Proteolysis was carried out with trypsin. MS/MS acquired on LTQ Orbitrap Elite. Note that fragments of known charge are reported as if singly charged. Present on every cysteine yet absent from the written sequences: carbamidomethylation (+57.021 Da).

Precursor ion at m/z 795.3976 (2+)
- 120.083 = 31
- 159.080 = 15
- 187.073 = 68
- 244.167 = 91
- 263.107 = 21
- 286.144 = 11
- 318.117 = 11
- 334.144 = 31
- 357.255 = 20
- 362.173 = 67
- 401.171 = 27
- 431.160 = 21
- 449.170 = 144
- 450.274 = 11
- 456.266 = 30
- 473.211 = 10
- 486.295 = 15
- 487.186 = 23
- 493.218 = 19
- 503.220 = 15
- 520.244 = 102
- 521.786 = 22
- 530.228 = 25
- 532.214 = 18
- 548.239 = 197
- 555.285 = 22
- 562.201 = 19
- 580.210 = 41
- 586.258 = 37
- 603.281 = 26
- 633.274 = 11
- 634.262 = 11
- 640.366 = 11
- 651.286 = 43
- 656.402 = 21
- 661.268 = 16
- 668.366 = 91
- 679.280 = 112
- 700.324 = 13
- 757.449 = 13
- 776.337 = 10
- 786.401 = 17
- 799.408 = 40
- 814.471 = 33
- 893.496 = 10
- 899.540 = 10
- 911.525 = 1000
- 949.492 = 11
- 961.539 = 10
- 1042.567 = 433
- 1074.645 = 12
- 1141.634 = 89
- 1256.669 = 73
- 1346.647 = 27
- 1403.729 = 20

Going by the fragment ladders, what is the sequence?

The precursor's neutral mass is 1588.781 Da, given m/z 795.3976 and charge 2+.

y-ion ladder, read starting at the C-terminus, from H2O plus a proton (19.018):
y2 244.167: +225.149 = possibly K + P
y3 357.255: +113.088 = L/I
y4 486.295: +129.040 = E
y6 656.402: +170.107 = possibly A + V, or G + L/I
y7 757.449: +101.047 = T
y8 814.471: +57.022 = G
y9 911.525: +97.054 = P
y10 1042.567: +131.042 = M
y11 1141.634: +99.067 = V
y12 1256.669: +115.035 = perhaps D
y13 1403.729: +147.060 = F
Delta (MH+ - last y): 186.06 = possibly A + D, or E + G

The b series is read from the N-terminus and starts from a proton (1.007):
b(n) 187.073: +186.066 = possibly W, or A + D, or E + G
b(n) 334.144: +147.071 = F
b(n) 449.170: +115.026 = perhaps D
b(n) 548.239: +99.069 = V
b(n) 679.280: +131.041 = M
b(n) 776.337: +97.057 = P
b(n) 1346.647: +570.310 = a gap, left open
Last b ion to MH+ minus water: 225.13 = possibly K + P, or P + Q

What the steps support is [gap 186.066]F[gap 115.026]VMPGT[gap 170.107]EL[gap 225.149]; they leave the rest open. L = Leu or Ile.

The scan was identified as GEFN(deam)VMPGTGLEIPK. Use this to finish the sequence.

186.066 = GE (calculated 186.064)
115.026 = N(deam) (calculated 115.027)
170.107 = GL (calculated 170.106)
225.149 = PK (calculated 225.148)
Total: 1588.781 Da calculated, 1588.781 Da from the precursor.

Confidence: 99%
Fragment ions:
120.083 → imm. F
159.080 → a2+
187.073 → b2+
244.167 → y2+
334.144 → b3+
357.255 → y3+
362.173 → internal-FN(deam)V
431.160 → b4-H2O+
449.170 → b4+
456.266 → y9++
486.295 → y4+
493.218 → internal-FN(deam)VM
520.244 → a5+
521.786 → y10++
530.228 → b5-H2O+
548.239 → b5+
651.286 → a6+
656.402 → y6+
661.268 → b6-H2O+
679.280 → b6+
757.449 → y7+
776.337 → b7+
786.401 → p-H2O++
814.471 → y8+
911.525 → y9+
1042.567 → y10+
1141.634 → y11+
1256.669 → y12+
1346.647 → b13+
1403.729 → y13+